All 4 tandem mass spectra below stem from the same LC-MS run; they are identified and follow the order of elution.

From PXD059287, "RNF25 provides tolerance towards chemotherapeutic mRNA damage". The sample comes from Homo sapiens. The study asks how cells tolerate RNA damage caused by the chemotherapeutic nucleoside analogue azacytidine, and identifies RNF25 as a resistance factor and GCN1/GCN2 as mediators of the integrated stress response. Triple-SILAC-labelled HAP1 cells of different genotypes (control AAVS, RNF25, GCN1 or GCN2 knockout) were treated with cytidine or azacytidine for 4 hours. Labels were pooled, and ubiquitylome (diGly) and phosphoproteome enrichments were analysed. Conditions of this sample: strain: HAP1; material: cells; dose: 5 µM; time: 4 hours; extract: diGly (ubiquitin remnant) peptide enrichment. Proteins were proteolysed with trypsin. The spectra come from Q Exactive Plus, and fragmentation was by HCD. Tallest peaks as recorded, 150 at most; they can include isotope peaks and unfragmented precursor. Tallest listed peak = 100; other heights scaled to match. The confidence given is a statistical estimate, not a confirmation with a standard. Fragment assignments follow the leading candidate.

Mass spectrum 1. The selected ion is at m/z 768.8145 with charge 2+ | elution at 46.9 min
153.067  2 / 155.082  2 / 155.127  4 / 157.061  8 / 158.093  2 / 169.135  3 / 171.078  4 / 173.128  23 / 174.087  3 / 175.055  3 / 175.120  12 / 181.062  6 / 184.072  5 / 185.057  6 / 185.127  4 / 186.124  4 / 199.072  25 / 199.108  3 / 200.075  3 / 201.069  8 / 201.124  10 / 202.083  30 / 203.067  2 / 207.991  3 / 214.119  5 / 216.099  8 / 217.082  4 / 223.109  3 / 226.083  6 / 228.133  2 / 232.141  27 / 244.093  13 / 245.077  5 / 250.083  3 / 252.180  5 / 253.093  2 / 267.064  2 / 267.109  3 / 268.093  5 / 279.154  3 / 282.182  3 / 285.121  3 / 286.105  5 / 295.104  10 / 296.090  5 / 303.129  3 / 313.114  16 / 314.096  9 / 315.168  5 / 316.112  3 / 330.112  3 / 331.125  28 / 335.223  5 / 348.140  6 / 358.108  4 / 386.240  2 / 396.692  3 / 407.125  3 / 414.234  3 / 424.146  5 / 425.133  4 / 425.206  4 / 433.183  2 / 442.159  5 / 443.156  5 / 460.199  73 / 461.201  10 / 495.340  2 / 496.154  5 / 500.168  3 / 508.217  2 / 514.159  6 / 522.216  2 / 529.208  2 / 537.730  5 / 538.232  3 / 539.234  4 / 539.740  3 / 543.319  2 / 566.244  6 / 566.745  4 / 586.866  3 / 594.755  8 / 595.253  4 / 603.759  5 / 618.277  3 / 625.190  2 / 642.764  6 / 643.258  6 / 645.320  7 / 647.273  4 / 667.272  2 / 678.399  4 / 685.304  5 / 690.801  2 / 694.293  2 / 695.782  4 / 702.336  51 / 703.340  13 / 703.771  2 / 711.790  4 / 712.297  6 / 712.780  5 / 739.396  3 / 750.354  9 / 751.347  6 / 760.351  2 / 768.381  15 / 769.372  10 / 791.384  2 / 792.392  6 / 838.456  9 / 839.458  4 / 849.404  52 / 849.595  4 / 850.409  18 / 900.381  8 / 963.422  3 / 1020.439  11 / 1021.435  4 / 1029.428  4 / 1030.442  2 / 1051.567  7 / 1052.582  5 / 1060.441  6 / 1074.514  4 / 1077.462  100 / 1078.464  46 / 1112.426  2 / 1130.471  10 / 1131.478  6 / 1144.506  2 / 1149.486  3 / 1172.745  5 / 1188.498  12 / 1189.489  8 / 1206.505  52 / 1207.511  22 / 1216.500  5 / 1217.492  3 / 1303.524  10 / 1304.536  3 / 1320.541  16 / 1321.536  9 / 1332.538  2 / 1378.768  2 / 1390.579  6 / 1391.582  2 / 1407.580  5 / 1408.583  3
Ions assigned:
y1	175.120
y2	232.141
y3	460.199
y4	702.336
y5	849.404
y5^2+	425.206
y6	1077.462
y6^2+	539.234
y7	1206.505
y7^2+	603.759
y8	1320.541
y9	1407.580
b2	217.082
b3	331.125
y1-NH3	158.093
y4-NH3	685.304
y6-NH3	1060.441
y7-H2O	1188.498
y7-H2O^2+	594.755
y8-NH3	1303.524
y9-NH3^2+	695.782
b2-H2O	199.072
b3-H2O	313.114
b3-NH3	314.096
b4-H2O	442.159
a3	303.129
SN-CO internal	174.087
SN-H2O internal	184.072
SN internal	202.083
NE-CO internal	216.099
NE-H2O internal	226.083
NE internal	244.093
EC[+125.0477]-CO internal	330.112
EC[+125.0477] internal	358.108
b2-H2O 13C	200.075
y3 13C	461.201
y6^2+ 13C	539.740
y7-H2O^2+ 13C	595.253
y4 13C	703.340
y5 13C	850.409
y6 13C	1078.464
y7 13C	1207.511
y8-NH3 13C	1304.536
y8 13C	1321.536
y9 13C	1408.583
Hits:
#1 [+42.0106]-SSNEC[+125.0477]FK[+114.0429]C[+125.0477]GR (confidence 90%)
Neutral mass: 1535.614 Da

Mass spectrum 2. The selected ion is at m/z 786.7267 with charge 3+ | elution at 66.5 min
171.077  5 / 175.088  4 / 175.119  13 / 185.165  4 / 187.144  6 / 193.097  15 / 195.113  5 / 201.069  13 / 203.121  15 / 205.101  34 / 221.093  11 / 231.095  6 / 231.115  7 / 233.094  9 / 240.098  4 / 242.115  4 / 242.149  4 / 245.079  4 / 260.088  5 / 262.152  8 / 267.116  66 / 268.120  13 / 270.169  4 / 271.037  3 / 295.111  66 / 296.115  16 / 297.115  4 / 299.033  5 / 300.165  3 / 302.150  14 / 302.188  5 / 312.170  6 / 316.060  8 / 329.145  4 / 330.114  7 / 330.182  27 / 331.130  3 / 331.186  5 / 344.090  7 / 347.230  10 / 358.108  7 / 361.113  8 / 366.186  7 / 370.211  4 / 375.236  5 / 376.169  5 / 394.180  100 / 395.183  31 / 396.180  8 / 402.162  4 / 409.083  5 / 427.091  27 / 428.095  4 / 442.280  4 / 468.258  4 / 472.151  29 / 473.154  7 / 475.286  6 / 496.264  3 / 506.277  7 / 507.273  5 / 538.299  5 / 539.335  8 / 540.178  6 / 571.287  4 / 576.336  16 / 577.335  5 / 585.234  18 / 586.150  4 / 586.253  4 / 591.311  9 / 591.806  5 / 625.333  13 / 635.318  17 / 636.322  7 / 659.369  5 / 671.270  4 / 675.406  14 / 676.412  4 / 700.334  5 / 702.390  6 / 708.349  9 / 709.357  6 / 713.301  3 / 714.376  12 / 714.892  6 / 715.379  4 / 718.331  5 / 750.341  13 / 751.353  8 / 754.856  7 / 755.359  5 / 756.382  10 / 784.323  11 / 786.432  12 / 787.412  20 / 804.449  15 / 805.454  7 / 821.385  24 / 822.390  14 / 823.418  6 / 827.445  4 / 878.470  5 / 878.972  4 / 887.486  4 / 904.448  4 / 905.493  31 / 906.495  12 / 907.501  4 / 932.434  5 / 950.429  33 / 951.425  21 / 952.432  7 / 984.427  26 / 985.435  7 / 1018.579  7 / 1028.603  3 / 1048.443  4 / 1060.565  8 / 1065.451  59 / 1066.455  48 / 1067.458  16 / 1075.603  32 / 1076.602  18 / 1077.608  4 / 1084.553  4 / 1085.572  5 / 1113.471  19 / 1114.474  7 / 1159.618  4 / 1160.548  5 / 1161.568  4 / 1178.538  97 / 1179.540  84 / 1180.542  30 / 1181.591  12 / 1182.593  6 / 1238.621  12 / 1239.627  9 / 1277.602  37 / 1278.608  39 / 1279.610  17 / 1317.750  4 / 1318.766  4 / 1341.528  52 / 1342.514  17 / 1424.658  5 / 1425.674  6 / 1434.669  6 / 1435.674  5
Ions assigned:
y3	347.230
y4	475.286
y5	576.336
y6	675.406
y7	804.449
y8	905.493
y9	1018.579
y10	1075.603
y10^2+	538.299
y11	1317.750
y11^2+	659.369
y15^2+	887.486
b2	344.090
b3	472.151
b4	585.234
b5	713.301
b6	784.323
y12-NH3^2+	714.892
y15-H2O^2+	878.470
b11-H2O^2+	718.331
a1	201.069
b3 13C	473.154
y5 13C	577.335
y6 13C	676.412
y7 13C	805.454
y15-H2O^2+ 13C	878.972
y8 13C	906.495
y8 13C2	907.501
y10 13C	1076.602
y10 13C2	1077.608
Hits:
#1 C[+125.0477]DQLQAEQK[+114.0429]GLTEVTQSLK (confidence 90%)
Neutral mass: 2357.158 Da

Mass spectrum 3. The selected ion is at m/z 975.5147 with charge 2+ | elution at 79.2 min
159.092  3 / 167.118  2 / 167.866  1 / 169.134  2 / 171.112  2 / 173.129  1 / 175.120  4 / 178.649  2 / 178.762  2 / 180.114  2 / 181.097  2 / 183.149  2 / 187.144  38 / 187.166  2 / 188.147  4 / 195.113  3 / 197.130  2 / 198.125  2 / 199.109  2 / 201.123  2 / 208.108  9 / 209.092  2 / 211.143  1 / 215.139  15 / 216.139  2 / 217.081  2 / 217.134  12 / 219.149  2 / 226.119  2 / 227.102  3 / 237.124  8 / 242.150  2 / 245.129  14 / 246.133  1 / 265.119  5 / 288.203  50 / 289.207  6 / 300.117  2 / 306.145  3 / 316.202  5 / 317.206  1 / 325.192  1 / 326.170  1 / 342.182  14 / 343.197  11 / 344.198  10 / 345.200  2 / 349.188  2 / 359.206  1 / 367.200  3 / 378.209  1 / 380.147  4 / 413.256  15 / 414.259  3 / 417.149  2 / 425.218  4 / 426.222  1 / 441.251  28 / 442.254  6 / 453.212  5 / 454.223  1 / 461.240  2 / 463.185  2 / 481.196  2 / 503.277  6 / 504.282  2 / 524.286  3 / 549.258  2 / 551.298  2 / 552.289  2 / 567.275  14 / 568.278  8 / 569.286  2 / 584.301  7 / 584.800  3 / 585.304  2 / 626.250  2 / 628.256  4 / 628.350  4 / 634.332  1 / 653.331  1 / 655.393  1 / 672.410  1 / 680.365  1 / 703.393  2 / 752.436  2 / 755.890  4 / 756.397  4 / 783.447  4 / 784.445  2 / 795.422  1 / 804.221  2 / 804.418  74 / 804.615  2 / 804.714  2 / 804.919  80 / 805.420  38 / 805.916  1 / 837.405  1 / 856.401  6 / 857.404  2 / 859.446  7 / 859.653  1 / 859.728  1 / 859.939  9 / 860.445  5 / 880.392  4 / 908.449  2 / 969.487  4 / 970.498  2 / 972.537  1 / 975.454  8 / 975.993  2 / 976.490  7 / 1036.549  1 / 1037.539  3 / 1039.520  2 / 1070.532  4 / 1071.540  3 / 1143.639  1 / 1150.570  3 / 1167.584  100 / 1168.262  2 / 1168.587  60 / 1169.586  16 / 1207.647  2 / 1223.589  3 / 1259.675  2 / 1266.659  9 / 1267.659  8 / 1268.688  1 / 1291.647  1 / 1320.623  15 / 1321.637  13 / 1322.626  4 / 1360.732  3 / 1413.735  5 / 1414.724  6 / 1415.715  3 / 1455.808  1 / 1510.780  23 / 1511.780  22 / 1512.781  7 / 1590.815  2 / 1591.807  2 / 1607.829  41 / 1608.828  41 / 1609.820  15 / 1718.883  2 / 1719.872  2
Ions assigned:
y1	175.120
y2	288.203
y6	628.350
y7	856.401
y8	969.487
y9	1070.532
y10	1167.584
y10^2+	584.301
y11	1266.659
y12	1413.735
y13	1510.780
y13^2+	755.890
y14	1607.829
y14^2+	804.418
b2	215.139
b3	343.197
b7	783.447
y10-NH3	1150.570
y14-NH3	1590.815
y14-H2O^2+	795.422
y15-NH3	1718.883
y15-H2O^2+	859.446
y15-NH3^2+	859.939
b2-H2O	197.130
b3-H2O	325.192
b3-NH3	326.170
a2	187.144
PP-CO internal	167.118
PT-CO internal	171.112
PT-H2O internal	181.097
PP internal	195.113
QP-CO internal	198.125
PT internal	199.109
PF-CO internal	217.134
QP internal	226.119
IQ internal	242.150
PF internal	245.129
PPF internal	342.182
PFV internal	344.198
PPFV internal	441.251
a2 13C	188.147
PF internal 13C	246.133
y2 13C	289.207
PFV internal 13C	345.200
PPFV internal 13C	442.254
y10^2+ 13C	584.800
y10^2+ 13C2	585.304
y13^2+ 13C	756.397
b7 13C	784.445
y14^2+ 13C	804.919
y14^2+ 13C2	805.420
y14^2+ 13C3	805.916
y7 13C	857.404
y15-NH3^2+ 13C	860.445
y8 13C	970.498
y9 13C	1071.540
y10 13C	1168.587
y10 13C2	1169.586
y11 13C	1267.659
y13 13C	1511.780
y13 13C2	1512.781
y14-NH3 13C	1591.807
y14 13C	1608.828
y14 13C2	1609.820
y15-NH3 13C	1719.872
Hits:
#1 TIQPPFVPTLC[+125.0477]GPADLR (confidence 90%)
Neutral mass: 1949.015 Da

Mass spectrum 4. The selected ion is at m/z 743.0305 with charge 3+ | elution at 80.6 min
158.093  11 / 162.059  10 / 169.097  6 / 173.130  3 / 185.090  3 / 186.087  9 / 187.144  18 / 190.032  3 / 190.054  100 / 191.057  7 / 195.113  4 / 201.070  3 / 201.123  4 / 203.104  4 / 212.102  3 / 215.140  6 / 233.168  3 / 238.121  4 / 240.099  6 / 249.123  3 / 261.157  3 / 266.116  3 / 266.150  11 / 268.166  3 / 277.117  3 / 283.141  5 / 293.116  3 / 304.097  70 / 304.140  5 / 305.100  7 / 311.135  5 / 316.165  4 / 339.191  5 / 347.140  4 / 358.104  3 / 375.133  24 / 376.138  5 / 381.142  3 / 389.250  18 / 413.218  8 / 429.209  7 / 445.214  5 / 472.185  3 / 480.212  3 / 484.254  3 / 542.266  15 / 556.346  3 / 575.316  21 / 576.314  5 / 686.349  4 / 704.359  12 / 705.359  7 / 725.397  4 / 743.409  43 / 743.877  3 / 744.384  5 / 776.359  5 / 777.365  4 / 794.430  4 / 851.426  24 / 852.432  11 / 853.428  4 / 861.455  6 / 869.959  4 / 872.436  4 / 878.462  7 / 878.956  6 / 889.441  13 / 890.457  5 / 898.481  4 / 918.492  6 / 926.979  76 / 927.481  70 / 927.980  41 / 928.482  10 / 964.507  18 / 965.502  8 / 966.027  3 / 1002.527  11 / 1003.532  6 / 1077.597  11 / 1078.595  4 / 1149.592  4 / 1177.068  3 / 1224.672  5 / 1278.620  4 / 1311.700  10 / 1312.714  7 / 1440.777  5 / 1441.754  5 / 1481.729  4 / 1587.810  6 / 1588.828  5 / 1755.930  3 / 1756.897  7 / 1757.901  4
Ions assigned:
y2	389.250
y4	575.316
y5	704.359
y6	851.426
y7	964.507
y8	1077.597
y9	1224.672
y10	1311.700
y12	1587.810
y14^2+	878.462
y15^2+	926.979
b1	190.054
b2	304.097
b3	375.133
b4	472.185
y5-H2O	686.349
b2-CH4SO	240.099
b3-CH4SO	311.135
b3-NH3	358.104
a1	162.059
a3	347.140
NA-CO internal	158.093
AP internal	169.097
NA internal	186.087
PP internal	195.113
FE-CO internal	249.123
APP internal	266.150
FE internal	277.117
NAP internal	283.141
PAF internal	316.165
PPAF internal	413.218
GEK(gg) internal	429.209
PPAFE internal	542.266
b1 13C	191.057
b2 13C	305.100
b3 13C	376.138
y4 13C	576.314
y5 13C	705.359
y6 13C	852.432
y6 13C2	853.428
y14^2+ 13C	878.956
y15^2+ 13C	927.481
y15^2+ 13C2	927.980
y15^2+ 13C3	928.482
y8 13C	1078.595
y10 13C	1312.714
Hits:
#1 (ac)-M(ox)NAPPAFESFLLFEGEK(gg)K (confidence 85%)
#2 (ac)-M(ox)NAPPAFESFLLFEGEKK(gg) (confidence 15%)
The doubt is over which residue is modified.
Neutral mass: 2226.070 Da